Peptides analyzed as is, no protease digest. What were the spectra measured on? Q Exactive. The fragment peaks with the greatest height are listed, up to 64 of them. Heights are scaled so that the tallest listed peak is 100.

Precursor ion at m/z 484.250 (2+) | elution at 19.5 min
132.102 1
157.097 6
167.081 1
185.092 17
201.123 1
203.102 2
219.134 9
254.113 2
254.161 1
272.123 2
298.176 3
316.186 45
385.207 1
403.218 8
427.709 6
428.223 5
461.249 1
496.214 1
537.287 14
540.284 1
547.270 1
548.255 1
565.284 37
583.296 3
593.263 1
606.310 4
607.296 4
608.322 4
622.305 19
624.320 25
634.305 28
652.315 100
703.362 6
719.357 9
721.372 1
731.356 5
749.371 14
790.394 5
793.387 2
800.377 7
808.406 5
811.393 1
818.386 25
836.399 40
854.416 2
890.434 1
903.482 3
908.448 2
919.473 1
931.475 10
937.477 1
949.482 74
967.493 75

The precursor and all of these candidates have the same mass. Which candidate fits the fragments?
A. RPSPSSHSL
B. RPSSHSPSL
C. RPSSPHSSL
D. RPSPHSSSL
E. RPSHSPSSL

RPSSHSPSL, choice B. Count the b and y ions that match: 6 for A, 11 for B, 8 for C, 6 for D and 8 for E.

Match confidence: 0.99
Fragment annotation: y1 at 132.102; int. PS-CO at 157.097; int. PS-H2O at 167.081; int. PS at 185.092; y2-H2O at 201.123; y2 at 219.134; int. PSS-H2O at 254.113; b2 at 254.161; int. PSS at 272.123; y3-H2O at 298.176; y3 at 316.186; y4-H2O at 385.207; y4 at 403.218; b4 at 428.223; int. PSSHS at 496.214; a5 at 537.287; b5-H2O at 547.270; b5-NH3 at 548.255; b5 at 565.284; int. PSSHSP at 593.263; a6 at 624.320; b6-H2O at 634.305; b6 at 652.315; a7 at 721.372; b7-H2O at 731.356; b7 at 749.371; y8-H2O at 793.387; a8 at 808.406; y8 at 811.393; b8-H2O at 818.386; b8 at 836.399; precursor at 967.493